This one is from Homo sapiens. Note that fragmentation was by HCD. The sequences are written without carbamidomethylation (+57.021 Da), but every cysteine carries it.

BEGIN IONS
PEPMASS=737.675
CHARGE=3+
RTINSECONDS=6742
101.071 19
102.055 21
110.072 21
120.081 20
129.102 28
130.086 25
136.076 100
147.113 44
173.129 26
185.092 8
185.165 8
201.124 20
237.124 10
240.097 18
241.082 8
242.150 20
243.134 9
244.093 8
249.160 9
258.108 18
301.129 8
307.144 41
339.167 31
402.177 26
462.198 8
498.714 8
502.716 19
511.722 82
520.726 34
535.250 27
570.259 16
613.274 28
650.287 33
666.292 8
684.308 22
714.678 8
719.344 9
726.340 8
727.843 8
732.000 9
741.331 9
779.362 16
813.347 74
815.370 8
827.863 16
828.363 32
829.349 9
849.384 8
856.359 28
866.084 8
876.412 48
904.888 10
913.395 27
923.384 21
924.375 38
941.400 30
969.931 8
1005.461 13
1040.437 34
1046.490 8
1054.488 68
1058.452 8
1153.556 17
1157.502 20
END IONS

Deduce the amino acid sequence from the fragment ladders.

With a charge of 3+, the precursor at m/z 737.675 amounts to 2210.003 Da as a neutral molecule.

y series (read from the C-terminus; start 19.018, water plus a proton):
y1 147.113: +128.095 = K
y2 307.144: +160.031 = C(+57.02)
y4 535.250: +228.106 = a gap consistent with D + L/I, or E + V, or M + P
y5 650.287: +115.037 = D
y6 813.347: +163.060 = Y
y7 941.400: +128.053 = Q
y8 1054.488: +113.088 = L/I
y9 1153.556: +99.068 = V
Whole peptide (MH+) minus the last y ion: 1057.45 = residues not identified by this step

The b-ion series, read from the N-terminus, with a start of 1.007 (one proton):
b2 301.129: +300.122 = a gap consistent with H + Y, or N + W
b3 402.177: +101.048 = T
b5 613.274: +211.097 = a gap consistent with N + P
b6 684.308: +71.034 = A
b7 741.331: +57.023 = G
b8 856.359: +115.028 = D
b10 1058.452: +202.093 = a gap consistent with A + M, or T + T

The steps fix <gap 300.122>T<gap 211.097>AGD<gap 202.093>VLQYD<gap 228.106>CK, where a mass stands for residues that they leave open. Read L as L or I.

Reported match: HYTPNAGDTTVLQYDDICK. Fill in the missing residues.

HY accounts for the 300.122 gap (calc. 300.122).
PN accounts for the 211.097 gap (calc. 211.096).
TT accounts for the 202.093 gap (calc. 202.095).
DI accounts for the 228.106 gap (calc. 228.111).
Peptide mass: 2209.995 Da (calculated).

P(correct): 0.99
Peaks accounted for:
ion	m/z
y1	147.113
y2	307.144
y4	535.250
y5	650.287
y6	813.347
y7	941.400
y8	1054.488
y9	1153.556
b2	301.129
b3	402.177
b5	613.274
b6	684.308
b7	741.331
b8	856.359
b10	1058.452
y1-H2O	129.102
y1-NH3	130.086
y7-H2O	923.384
y7-NH3	924.375
y7-H2O++	462.198
b6-H2O	666.292
b10-H2O	1040.437
b10-H2O++	520.726
b11-H2O++	570.259
a8	828.363
precursor-NH3+++	732.000
int. TV-CO	173.129
int. TV	201.124
int. LQ	242.150
int. AGD	244.093
Imm-Q	101.071
Imm-H	110.072
Imm-Y	136.076